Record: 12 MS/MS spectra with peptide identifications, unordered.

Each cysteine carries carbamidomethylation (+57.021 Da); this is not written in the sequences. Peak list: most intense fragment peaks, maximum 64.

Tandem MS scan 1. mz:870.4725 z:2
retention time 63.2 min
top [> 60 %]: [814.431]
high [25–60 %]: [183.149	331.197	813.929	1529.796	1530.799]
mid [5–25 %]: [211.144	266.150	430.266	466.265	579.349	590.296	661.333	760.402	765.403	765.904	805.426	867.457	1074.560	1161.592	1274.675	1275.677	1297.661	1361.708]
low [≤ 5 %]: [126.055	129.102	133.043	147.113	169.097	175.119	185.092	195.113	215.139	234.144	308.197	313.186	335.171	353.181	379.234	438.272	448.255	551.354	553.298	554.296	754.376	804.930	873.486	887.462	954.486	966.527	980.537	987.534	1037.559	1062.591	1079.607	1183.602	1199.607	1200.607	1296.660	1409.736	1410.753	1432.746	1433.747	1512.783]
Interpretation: LPPASLSSNLVACVPSK
Estimated confidence: 99%
Chemical formula: C76H130N20O24S
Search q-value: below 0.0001
Source protein: Rap guanine nucleotide exchange factor 6 (RAPGEF6, Q8TEU7)
Taxon: Homo sapiens
Annotation: 129.102 [y1-18], 133.043 [Imm-C(cam)], 147.113 [y1], 169.097 [PA internal], 183.149 [a2], 185.092 [PS internal], 195.113 [PP internal], 211.144 [b2], 234.144 [y2], 266.150 [PPA internal], 308.197 [b3], 313.186 [y3-18], 331.197 [y3], 353.181 [PPAS internal], 379.234 [b4], 430.266 [y4], 438.272 [a5], 448.255 [b5-18], 466.265 [b5], 551.354 [a6], 553.298 [PPASLS internal], 579.349 [b6], 590.296 [y5], 661.333 [y6], 760.402 [y7], 765.403 [y15^2], 765.904 [y15^2 13C], 804.930 [y16-18^2], 813.929 [y16^2], 814.431 [y16^2 13C], 867.457 [b9], 873.486 [y8], 980.537 [b10], 987.534 [y9], 1062.591 [b11-17], 1074.560 [y10], 1079.607 [b11], 1161.592 [y11], 1274.675 [y12], 1275.677 [y12 13C], 1361.708 [y13], 1409.736 [b14], 1432.746 [y14], 1433.747 [y14 13C], 1512.783 [y15-17], 1529.796 [y15], 1530.799 [y15 13C]

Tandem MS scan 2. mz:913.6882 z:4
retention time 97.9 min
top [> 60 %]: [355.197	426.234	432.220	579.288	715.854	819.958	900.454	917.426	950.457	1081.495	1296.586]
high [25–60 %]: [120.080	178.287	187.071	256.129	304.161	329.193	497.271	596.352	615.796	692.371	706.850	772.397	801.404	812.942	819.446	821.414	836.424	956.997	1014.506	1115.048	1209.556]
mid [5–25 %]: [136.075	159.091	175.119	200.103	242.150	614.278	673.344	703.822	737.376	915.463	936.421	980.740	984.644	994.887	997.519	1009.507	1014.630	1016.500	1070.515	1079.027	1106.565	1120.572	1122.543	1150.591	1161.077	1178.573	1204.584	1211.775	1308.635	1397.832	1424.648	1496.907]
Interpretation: TPHNSSINHIETVLQQLDEAQSQMEELFQER
Estimated confidence: 99%
Chemical formula: C154H243N45O56S
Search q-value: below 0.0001
Source protein: Triple functional domain protein (TRIO, O75962)
Taxon: Homo sapiens
Annotation: 120.080 [Imm-F], 175.119 [y1], 200.103 [AQ internal], 242.150 [LQ internal], 304.161 [y2], 432.220 [y3], 579.288 [y4], 615.796 [b11^2], 692.371 [y5], 703.822 [y11-18^2], 706.850 [b13-18^2], 715.854 [b13^2], 772.397 [b14^2], 821.414 [y6], 836.424 [b15^2], 900.454 [b16^2], 950.457 [y7], 956.997 [b17^2], 1014.506 [b18^2], 1070.515 [b19-17^2], 1079.027 [b19^2], 1081.495 [y8], 1178.573 [b21^2], 1209.556 [y9], 1296.586 [y10], 1424.648 [y11]

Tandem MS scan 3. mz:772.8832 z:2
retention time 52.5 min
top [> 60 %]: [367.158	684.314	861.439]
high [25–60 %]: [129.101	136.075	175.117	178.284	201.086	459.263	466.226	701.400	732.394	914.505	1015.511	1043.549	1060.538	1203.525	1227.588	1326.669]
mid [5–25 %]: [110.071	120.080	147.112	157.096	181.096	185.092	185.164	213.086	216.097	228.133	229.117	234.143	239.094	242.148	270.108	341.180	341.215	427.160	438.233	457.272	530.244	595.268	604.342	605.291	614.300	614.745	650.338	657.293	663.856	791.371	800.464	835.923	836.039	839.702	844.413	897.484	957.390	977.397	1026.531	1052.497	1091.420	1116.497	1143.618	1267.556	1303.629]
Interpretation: KQSLFQEPGPDVEA
Estimated confidence: 99%
Chemical formula: C68H105N17O24
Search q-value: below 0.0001
Source protein: Differentially expressed in FDCP 8 homolog (DEF8, Q6ZN54)
Taxon: Homo sapiens
Annotation: 120.080 [Imm-F], 201.086 [y2-18], 270.108 [GPD internal], 367.158 [PGPD internal], 457.272 [b4], 466.226 [PGPDV internal], 530.244 [y5], 595.268 [PGPDVE internal], 604.342 [b5], 605.291 [b11-18^2], 614.300 [b11^2], 684.314 [y7], 732.394 [b6], 844.413 [b7-17], 861.439 [b7], 1015.511 [b9], 1227.588 [b11], 1326.669 [b12]

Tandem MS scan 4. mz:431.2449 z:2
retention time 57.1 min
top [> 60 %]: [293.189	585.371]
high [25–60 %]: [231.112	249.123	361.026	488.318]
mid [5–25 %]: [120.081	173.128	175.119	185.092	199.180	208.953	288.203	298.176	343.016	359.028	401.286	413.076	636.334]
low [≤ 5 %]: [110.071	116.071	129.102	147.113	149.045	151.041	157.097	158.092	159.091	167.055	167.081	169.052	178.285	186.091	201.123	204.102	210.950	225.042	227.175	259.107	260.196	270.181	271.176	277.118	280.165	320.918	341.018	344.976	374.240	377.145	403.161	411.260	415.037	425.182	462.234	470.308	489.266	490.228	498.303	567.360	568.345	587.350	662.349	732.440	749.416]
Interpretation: EFPSILR
Estimated confidence: 99%
Chemical formula: C40H64N10O11
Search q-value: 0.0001
Source protein: Myeloid differentiation primary response protein MyD88 (MYD88, Q99836)
Taxon: Homo sapiens
Annotation: 120.081 [Imm-F], 157.097 [PS-28 internal], 158.092 [y1-17], 167.081 [PS-18 internal], 173.128 [SI-28 internal], 175.119 [y1], 185.092 [PS internal], 199.180 [IL-28 internal], 201.123 [SI internal], 227.175 [IL internal], 249.123 [a2], 259.107 [b2-18], 271.176 [y2-17], 277.118 [b2], 280.165 [PSI-18 internal], 288.203 [y2], 293.189 [y5^2], 298.176 [PSI internal], 401.286 [y3], 411.260 [PSIL internal], 470.308 [y4-18], 488.318 [y4], 567.360 [y5-18], 568.345 [y5-17], 585.371 [y5], 732.440 [y6]

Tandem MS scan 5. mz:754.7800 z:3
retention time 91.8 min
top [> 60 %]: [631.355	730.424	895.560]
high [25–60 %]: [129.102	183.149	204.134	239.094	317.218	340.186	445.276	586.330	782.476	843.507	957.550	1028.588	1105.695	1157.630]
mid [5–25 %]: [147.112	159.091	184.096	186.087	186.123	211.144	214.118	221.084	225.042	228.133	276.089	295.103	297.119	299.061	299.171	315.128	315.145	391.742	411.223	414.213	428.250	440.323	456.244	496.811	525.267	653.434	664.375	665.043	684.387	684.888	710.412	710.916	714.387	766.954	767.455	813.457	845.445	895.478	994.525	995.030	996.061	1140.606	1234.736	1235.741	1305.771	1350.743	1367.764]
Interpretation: IKVVNVELPIEANLVWQLGK
Estimated confidence: 99%
Chemical formula: C106H176N26O28
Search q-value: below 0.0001
Source protein: Heat shock protein 105 kDa (HSPH1, Q92598)
Taxon: Homo sapiens
Annotation: 129.102 [y1-18], 147.112 [y1], 159.091 [Imm-W], 183.149 [LP-28 internal], 186.087 [AN internal], 186.123 [y2-18], 204.134 [y2], 211.144 [LP internal], 214.118 [VN internal], 228.133 [NL internal], 297.119 [EAN-18 internal], 299.171 [ANL internal], 315.128 [EAN internal], 315.145 [WQ internal], 317.218 [y3], 340.186 [ELP internal], 391.742 [b7^2], 411.223 [PIEA internal], 414.213 [VWQ internal], 428.250 [y4-17], 440.323 [b4], 445.276 [y4], 456.244 [NVEL internal], 496.811 [b9^2], 525.267 [PIEAN internal], 631.355 [y5], 653.434 [b6], 684.387 [y12^2], 684.888 [y12^2 13C], 710.412 [b13^2], 710.916 [b13^2 13C], 730.424 [y6], 766.954 [b14^2], 782.476 [b7], 843.507 [y7], 895.560 [b8], 957.550 [y8], 1028.588 [y9], 1105.695 [b10], 1140.606 [y10-17], 1157.630 [y10], 1234.736 [b11], 1235.741 [b11 13C], 1305.771 [b12], 1350.743 [y12-17], 1367.764 [y12]

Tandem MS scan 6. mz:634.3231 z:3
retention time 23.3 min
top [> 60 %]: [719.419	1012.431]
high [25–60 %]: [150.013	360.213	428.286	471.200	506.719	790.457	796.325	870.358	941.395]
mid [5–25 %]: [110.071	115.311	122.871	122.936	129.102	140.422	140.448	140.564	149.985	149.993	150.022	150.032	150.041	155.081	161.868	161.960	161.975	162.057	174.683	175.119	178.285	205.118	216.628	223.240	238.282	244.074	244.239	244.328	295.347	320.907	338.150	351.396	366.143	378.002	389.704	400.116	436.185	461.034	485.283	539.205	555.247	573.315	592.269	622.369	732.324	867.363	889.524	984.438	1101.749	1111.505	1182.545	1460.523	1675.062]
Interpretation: ARPDDEEGAAVAPGHPLAK
Estimated confidence: 90%
Chemical formula: C81H129N25O28
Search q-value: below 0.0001
Source protein: Choline/ethanolamine transporter FLVCR1 (FLVCR1, Q9Y5Y0)
Taxon: Homo sapiens
Annotation: 110.071 [Imm-H], 129.102 [y1-18], 155.081 [PG internal], 360.213 [y7^2], 428.286 [y4], 471.200 [b9^2], 506.719 [b10^2], 555.247 [b5], 573.315 [PGHPLA internal], 622.369 [y6], 719.419 [y7], 790.457 [y8], 870.358 [b8], 889.524 [y9], 941.395 [b9], 984.438 [a10], 1012.431 [b10], 1111.505 [b11], 1182.545 [b12]

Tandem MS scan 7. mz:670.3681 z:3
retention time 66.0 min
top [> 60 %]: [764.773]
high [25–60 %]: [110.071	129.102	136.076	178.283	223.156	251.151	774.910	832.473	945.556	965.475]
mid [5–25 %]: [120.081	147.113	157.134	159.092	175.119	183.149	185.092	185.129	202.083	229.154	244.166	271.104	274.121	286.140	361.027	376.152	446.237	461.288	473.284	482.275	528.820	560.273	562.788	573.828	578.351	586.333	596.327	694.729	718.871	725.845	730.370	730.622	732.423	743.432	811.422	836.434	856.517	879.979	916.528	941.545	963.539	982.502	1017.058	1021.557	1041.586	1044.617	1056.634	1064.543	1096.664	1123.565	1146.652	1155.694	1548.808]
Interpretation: HLPLPYDEVICAVNLKK
Estimated confidence: 90%
Chemical formula: C92H149N23O25S
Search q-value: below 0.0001
Source protein: Polyphosphoinositide phosphatase (FIG4, Q92562)
Taxon: Homo sapiens
Annotation: 110.071 [Imm-H], 129.102 [y1-18], 136.076 [Imm-Y], 147.113 [y1], 223.156 [a2], 251.151 [b2], 376.152 [PYD internal], 461.288 [b4], 473.284 [y8^2], 774.910 [y13^2], 832.473 [y7], 836.434 [b7], 879.979 [y15^2], 945.556 [y8], 965.475 [b8], 1044.617 [y9], 1064.543 [b9], 1548.808 [y13]

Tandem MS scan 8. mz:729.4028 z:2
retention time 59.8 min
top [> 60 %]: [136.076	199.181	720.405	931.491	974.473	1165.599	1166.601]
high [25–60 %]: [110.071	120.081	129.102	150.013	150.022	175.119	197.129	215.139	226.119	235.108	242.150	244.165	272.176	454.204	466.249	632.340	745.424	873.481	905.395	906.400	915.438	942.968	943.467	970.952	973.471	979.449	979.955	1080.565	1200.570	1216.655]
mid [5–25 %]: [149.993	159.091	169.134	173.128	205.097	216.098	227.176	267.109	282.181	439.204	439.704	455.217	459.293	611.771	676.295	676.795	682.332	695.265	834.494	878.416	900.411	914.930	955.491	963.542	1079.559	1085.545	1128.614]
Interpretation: QLTELQLSLQER
Estimated confidence: 90%
Chemical formula: C62H108N18O22
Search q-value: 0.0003
Source protein: Citron Rho-interacting kinase (CIT, O14578)
Taxon: Homo sapiens
Annotation: 175.119 [y1], 242.150 [b2], 455.217 [b4-17], 632.340 [y5], 720.405 [precursor-18^2], 745.424 [y6], 873.481 [y7], 1216.655 [y10]

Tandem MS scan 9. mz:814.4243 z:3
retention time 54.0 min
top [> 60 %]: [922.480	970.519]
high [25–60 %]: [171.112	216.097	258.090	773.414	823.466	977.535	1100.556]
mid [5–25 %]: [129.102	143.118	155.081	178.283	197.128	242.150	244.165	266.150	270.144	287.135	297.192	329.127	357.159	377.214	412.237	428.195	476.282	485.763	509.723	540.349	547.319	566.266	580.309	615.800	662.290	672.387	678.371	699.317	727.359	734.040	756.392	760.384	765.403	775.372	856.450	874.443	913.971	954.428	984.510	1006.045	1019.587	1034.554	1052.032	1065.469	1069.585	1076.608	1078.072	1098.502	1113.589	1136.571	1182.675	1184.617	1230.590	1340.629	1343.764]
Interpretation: SQASGGPPTSDLPGLGPVPGEPAKPK
Estimated confidence: 90%
Chemical formula: C107H173N29O36
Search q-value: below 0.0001
Source protein: Regulator of G-protein signaling 12 (RGS12, O14924)
Taxon: Homo sapiens
Annotation: 129.102 [y1-18], 216.097 [b2], 244.165 [y2], 287.135 [b3], 297.192 [PAK internal], 412.237 [y8^2], 540.349 [y5], 580.309 [PGEPAK internal], 672.387 [y14^2], 823.466 [y8], 977.535 [y20^2], 1006.045 [y21^2], 1019.587 [y10], 1034.554 [y22^2], 1076.608 [y11], 1078.072 [y23^2], 1098.502 [b12], 1113.589 [y24^2], 1343.764 [y14]

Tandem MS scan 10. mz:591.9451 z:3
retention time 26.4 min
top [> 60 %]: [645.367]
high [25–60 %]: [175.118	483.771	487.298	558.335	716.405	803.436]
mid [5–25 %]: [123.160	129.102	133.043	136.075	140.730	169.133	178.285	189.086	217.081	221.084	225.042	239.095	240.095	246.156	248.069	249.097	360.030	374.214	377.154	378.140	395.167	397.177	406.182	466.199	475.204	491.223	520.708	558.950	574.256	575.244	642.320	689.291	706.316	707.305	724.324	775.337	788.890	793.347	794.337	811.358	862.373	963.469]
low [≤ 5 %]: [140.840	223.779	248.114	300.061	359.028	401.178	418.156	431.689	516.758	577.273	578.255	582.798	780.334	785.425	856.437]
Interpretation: QHELSESCSASALQAR
Estimated confidence: 99%
Chemical formula: C70H116N24O28S
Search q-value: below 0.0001
Source protein: Vacuolar protein sorting-associated protein 37A (VPS37A, Q8NEZ2)
Taxon: Homo sapiens
Annotation: 133.043 [Imm-C(cam)], 175.118 [y1], 189.086 [SE-28 internal], 217.081 [SE internal], 246.156 [y2], 248.069 [SC internal], 248.114 [b2-18], 249.097 [b2-17], 374.214 [y3], 377.154 [b3-18], 378.140 [b3-17], 395.167 [b3], 397.177 [b7-18^2], 406.182 [b7^2], 487.298 [y4], 491.223 [b4-17], 520.708 [b9-18^2], 558.335 [y5], 577.273 [b5-18], 578.255 [b5-17], 645.367 [y6], 706.316 [b6-18], 707.305 [b6-17], 716.405 [y7], 724.324 [b6], 785.425 [y8-18], 793.347 [b7-18], 794.337 [b7-17], 803.436 [y8], 811.358 [b7], 963.469 [y9]

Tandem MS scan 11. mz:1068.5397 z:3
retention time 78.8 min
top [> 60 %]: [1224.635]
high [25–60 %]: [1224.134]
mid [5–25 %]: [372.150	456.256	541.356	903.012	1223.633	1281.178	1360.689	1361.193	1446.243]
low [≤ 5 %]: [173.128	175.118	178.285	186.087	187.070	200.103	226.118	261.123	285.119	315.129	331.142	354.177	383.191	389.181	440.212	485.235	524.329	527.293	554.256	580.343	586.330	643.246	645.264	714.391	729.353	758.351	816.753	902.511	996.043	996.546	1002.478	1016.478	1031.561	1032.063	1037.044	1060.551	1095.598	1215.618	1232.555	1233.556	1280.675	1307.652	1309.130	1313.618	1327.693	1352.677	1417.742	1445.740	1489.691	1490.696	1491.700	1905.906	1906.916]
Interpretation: DAQGLCIPCQAGEPGLLVGQINQQDPLRR
Estimated confidence: 90%
Chemical formula: C134H223N43O44S2
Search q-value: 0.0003
Source protein: Long-chain fatty acid transport protein 1 (SLC27A1, Q6PCB7)
Taxon: Homo sapiens
Annotation: 175.118 [y1], 187.070 [b2], 315.129 [b3], 372.150 [b4], 485.235 [b5], 524.329 [y4-17], 541.356 [y4], 645.264 [b6], 758.351 [b7], 902.511 [y16^2], 1223.633 [y22^2]

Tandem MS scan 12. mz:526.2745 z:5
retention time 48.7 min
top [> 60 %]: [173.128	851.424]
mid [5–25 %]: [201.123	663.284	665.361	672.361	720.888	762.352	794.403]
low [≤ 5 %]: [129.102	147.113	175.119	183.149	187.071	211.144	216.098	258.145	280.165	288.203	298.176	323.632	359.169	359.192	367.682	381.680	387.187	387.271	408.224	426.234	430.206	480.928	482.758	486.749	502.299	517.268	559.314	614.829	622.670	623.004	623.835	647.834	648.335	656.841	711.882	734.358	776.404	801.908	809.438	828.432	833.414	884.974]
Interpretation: GGEHGPQVPLSQPPEDELDRLTKK
Estimated confidence: 90%
Chemical formula: C113H183N33O39
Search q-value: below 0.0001
Source protein: Thyroid receptor-interacting protein 6 (TRIP6, Q15654)
Taxon: Homo sapiens
Annotation: 129.102 [y1-18], 147.113 [y1], 216.098 [a3], 280.165 [PLS-18 internal], 298.176 [PLS internal], 323.632 [b7-17^2], 381.680 [b8^2], 426.234 [PLSQ internal], 430.206 [b9^2], 480.928 [y12^3], 486.749 [b10^2], 559.314 [y9^2], 614.829 [y10-18^2], 622.670 [y16^3], 623.004 [y16^3 13C], 623.835 [y10^2], 663.284 [b7], 672.361 [y11^2], 711.882 [y12-18^2], 720.888 [y12^2], 734.358 [a8], 762.352 [b8], 776.404 [y13-17^2], 828.432 [y14^2], 884.974 [y15^2]

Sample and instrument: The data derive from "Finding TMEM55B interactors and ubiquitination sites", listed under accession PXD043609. The origin of the sample is Homo sapiens. Sample details: strain: U2OS; material: cells; genotype: overexpression of TMEM55B-GFP; extract: GFP immunoprecipitation, gel bands. Proteolytic enzyme: trypsin. Recorded with HCD fragmentation (instrument: Orbitrap Fusion Lumos).